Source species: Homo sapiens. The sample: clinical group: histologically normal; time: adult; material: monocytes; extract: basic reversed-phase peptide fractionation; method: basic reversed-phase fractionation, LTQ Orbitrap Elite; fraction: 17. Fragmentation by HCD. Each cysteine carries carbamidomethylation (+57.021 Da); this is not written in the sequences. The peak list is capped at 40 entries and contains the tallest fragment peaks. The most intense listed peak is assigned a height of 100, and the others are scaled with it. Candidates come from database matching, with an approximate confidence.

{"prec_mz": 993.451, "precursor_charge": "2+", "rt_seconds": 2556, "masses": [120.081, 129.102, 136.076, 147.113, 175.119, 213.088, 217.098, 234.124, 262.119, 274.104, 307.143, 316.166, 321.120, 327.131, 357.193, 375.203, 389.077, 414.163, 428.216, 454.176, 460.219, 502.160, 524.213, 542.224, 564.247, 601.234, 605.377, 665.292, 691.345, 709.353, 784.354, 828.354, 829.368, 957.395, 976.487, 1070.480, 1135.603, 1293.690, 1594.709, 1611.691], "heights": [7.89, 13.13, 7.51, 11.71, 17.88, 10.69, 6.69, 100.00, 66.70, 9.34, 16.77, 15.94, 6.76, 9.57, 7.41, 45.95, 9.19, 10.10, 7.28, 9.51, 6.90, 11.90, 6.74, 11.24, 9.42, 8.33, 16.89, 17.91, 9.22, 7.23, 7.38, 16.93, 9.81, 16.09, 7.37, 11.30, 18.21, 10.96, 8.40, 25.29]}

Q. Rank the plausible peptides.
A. NFIPDNSQLEYTQECK (confident, 99%)

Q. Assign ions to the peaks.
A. {"imm. F": 120.081, "y1-H2O": 129.102, "imm. Y": 136.076, "y1": 147.113, "int. PD": 213.088, "a2": 234.124, "b2": 262.119, "y2": 307.143, "int. PDN": 327.131, "b3-H2O": 357.193, "b3": 375.203, "int. PDNS": 414.163, "int. PDNSQ": 542.224, "y4": 564.247, "y5": 665.292, "y6": 828.354, "y7": 957.395, "y8": 1070.480, "y13": 1611.691}

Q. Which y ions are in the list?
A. y1, y2, y4, y5, y6, y7, y8 and y13.

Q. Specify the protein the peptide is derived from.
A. Regulator of MON1-CCZ1 complex (RMC1, Q96DM3), residues 92 to 107.